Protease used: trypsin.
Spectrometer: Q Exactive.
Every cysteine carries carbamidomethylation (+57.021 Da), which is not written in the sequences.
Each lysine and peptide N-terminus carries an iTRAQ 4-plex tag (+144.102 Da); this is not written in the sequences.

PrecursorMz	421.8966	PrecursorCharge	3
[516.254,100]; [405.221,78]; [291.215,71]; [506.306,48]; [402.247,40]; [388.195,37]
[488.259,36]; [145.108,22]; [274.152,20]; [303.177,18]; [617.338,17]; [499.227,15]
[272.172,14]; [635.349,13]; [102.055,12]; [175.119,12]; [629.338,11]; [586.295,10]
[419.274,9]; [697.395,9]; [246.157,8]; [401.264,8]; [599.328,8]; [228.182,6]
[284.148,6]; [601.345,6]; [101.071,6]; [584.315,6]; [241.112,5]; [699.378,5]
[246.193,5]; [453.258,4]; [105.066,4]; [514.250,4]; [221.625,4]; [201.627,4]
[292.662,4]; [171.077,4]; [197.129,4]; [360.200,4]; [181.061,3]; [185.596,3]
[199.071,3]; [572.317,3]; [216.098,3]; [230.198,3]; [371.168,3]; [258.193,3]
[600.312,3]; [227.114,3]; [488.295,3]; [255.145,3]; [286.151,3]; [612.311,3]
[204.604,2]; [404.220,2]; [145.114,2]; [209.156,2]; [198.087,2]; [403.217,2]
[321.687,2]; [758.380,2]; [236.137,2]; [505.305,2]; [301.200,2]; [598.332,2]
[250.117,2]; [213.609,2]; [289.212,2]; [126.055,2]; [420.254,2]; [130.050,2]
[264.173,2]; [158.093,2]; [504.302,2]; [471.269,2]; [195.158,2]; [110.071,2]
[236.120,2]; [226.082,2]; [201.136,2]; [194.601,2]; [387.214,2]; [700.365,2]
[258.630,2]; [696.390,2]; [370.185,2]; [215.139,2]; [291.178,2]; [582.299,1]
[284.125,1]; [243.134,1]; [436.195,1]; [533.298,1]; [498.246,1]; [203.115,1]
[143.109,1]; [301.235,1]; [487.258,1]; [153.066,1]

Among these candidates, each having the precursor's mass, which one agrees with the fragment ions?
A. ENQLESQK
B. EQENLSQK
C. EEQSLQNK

Option A, ENQLESQK. Matching b and y ions: 9 for A, 5 for B and 2 for C.

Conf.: 99%
Peak labels: y_1 = 291.22; y_2 = 419.27; y_3 = 506.31; y_4 = 635.35; b_1 = 274.15; b_2 = 388.20; b_3 = 516.25; b_4 = 629.34; b_5 = 758.38; y_2-H2O = 401.26; y_2-NH3 = 402.25; y_2-NH3++ = 201.63; y_3-H2O = 488.30; y_4-H2O = 617.34; y_7-NH3++ = 487.26; b_2-H2O = 370.19; b_2-NH3 = 371.17; b_3-H2O = 498.25; b_3-NH3 = 499.23; b_4-NH3 = 612.31; a_1 = 246.16; a_2 = 360.20; a_3 = 488.26; a_4 = 601.35; internal-SQ-H2O = 198.09; internal-LE-CO = 215.14; internal-SQ = 216.10; internal-LE = 243.13; imm. Q = 101.07; imm. E = 102.06; intact tag = 145.11